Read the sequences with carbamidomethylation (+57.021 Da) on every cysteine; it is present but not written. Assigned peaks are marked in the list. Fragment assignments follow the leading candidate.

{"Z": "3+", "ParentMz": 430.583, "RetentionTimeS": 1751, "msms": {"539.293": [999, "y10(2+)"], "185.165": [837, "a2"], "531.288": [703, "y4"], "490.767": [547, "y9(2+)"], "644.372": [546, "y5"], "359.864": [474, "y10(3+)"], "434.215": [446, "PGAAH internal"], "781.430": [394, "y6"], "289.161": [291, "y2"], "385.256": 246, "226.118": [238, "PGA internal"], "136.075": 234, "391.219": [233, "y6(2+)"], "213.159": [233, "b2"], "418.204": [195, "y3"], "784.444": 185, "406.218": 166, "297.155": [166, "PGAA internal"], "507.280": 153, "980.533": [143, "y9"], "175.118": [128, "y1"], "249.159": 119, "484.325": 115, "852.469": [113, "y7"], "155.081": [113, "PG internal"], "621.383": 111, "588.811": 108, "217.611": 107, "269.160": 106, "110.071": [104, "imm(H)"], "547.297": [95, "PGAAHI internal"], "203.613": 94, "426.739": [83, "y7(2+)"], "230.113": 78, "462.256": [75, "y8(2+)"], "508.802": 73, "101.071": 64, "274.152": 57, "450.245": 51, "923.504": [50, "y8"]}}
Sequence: IVPGAAHILENR
Conf.: 99%
PTMs: none | Calculated monoisotopic mass: 1288.7252 Da | Observed mass: 1288.727 Da

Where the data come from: Sample conditions: run type: standard; material: synthetic tryptic peptide pool. The spectra come from Orbitrap Fusion ETD, and fragmentation was by HCD. Material: synthetic peptides.